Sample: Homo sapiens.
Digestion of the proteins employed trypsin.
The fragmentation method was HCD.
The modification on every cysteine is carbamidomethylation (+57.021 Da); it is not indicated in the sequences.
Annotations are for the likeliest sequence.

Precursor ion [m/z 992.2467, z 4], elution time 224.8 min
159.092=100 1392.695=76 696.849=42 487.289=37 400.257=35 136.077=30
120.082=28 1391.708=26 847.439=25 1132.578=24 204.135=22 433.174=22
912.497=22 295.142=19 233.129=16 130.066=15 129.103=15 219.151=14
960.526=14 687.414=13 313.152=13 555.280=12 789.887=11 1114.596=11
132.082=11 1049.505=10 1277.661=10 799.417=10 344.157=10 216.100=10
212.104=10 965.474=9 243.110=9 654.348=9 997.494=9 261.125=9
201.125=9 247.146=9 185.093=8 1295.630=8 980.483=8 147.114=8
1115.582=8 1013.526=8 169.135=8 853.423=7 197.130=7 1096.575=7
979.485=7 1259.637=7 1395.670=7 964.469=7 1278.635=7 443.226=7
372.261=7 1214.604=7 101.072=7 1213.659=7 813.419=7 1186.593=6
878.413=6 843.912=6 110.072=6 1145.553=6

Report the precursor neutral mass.
The expression (m/z − 1.00728) × 4 evaluates to 3964.958 Da.

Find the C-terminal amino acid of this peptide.
That is lysine (K).

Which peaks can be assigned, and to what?
159.092 is immonium W | 1392.695 is y13 | 696.849 is y13++ | 487.289 is y5 | 400.257 is y4 | 136.077 is immonium Y | 120.082 is immonium F | 1391.708 is b13 | 847.439 is y8 | 1132.578 is y11 | 204.135 is y2 | 433.174 is int. PYGD | 912.497 is b9 | 295.142 is int. PNT-H2O | 233.129 is int. PY-CO | 129.103 is y1-H2O | 219.151 is a2 | 960.526 is y9 | 687.414 is y7 | 313.152 is int. PNT | 555.280 is int. PNTLE | 789.887 is y14++ | 1114.596 is b11 | 1277.661 is b12 | 799.417 is b8 | 344.157 is int. TNQ | 216.100 is int. NT | 212.104 is int. NP | 243.110 is int. NQ | 654.348 is int. PNTLEV | 261.125 is int. PY | 201.125 is int. VT | 247.146 is b2 | 185.093 is int. SP | 1295.630 is y12 | 147.114 is y1 | 169.135 is int. PV-CO | 197.130 is int. PV | 1096.575 is b11-H2O | 1259.637 is b12-H2O | 1278.635 is b23-H2O++ | 443.226 is int. VTNQ | 101.072 is immonium Q | 843.912 is b16-NH3++ | 110.072 is immonium H

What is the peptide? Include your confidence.
VFSVGTHAITTYNPNTLEVTNQWPYGDICSISPVGK
Certainty: secure

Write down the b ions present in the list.
b2, b8, b9, b11, b12 and b13.

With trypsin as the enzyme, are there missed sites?
No missed sites.

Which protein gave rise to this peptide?
DnaJ homolog subfamily C member 13 (DNAJC13, O75165), residues 27 to 62.

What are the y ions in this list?
y1, y2, y4, y5, y7, y8, y9, y11, y12, y13 and y14.